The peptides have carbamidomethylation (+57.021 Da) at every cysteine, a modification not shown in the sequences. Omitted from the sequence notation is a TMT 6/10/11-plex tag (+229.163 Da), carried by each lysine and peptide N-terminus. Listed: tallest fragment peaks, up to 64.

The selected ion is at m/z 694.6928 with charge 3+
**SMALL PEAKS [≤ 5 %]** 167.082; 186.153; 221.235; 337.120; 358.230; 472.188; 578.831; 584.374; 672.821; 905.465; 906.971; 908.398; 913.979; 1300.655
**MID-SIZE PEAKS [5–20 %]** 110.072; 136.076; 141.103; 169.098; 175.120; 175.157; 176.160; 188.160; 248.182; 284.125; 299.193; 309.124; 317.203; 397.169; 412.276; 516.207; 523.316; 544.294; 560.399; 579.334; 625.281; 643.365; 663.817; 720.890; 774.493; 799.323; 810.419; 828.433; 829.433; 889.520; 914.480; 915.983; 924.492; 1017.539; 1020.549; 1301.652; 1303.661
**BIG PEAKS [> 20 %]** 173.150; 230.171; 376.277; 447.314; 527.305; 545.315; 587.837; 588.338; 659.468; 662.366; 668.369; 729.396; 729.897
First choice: S(ph)LDPADERDDVLAK
Probability: 99%
Other contenders: n/a
Modified residues: phosphorylation on S1
Monoisotopic mass: 2081.0448 Da
Share of listed intensity explained: 45%
Bonds covered: 10 of 13
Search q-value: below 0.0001
Protein: Transcriptional repressor p66-beta (Gatad2b, Q8VHR5)
Protein positions: 17-30
Precursor neutral mass: 2081.057 Da
Fragment matches: y8^2+ isotope (588.338), tag ion (230.171), y8^2+ (587.837), b3-H3PO4 (527.305), y2 (447.314), y11^2+ (729.396), y4 (659.468), y1 (376.277), y3 (560.399), b3 (625.281), b1 (397.169), b6-H3PO4 (810.419), DPA internal (284.125), y7^2+ (523.316), DERD internal (516.207), b2-H3PO4 (412.276), y6 (889.520), y5 (774.493), y8-H2O^2+ (578.831), b6 (908.398)

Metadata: Sampled organism(s): Mus musculus. Conditions of this sample: method: TMT labelled, phosphopeptide enrichment, LC-MS/MS. Protease used: trypsin. Fragmentation mode: HCD.